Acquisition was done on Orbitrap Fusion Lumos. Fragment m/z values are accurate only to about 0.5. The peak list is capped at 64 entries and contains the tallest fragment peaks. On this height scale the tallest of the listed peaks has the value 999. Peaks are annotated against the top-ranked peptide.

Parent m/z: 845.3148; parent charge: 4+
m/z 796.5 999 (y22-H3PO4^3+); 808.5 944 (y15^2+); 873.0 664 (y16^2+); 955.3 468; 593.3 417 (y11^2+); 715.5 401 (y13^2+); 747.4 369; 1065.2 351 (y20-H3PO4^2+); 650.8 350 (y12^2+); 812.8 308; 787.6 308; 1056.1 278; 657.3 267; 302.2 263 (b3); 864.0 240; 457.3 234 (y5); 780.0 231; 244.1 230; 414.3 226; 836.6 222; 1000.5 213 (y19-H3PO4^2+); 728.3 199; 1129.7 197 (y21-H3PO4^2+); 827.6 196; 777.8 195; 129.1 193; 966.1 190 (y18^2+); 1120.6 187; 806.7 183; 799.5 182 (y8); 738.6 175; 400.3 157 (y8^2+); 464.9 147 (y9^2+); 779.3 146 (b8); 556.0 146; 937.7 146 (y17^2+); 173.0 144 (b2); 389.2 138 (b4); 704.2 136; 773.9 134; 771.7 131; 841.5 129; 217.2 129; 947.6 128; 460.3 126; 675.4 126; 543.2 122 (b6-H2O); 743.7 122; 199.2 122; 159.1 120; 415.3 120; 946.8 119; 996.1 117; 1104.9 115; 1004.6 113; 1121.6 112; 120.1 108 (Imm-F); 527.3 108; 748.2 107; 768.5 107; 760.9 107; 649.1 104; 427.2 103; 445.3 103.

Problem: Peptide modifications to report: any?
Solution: Yes, it carries phosphorylation on S13.

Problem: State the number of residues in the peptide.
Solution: Residues: 31.

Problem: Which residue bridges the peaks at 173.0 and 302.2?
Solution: Observed difference: 129.2. Matching residue: glutamate (E). Residue mass: 129.0.

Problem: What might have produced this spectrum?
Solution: DGESDGFADEEES(ph)GEEGEEDQEEGREPGAGR
Confidence: strong

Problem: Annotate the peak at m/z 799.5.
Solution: mz=799.5; ion=y8; description=the last 8 residues (GREPGAGR), charge 1+

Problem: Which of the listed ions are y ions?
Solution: y5, y8, y9, y11, y12, y13, y15, y16, y17 and y18.

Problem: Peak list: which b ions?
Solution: b2, b3, b4 and b8.

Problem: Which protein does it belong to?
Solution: Nestin (NES, P48681), residues 1406 to 1436.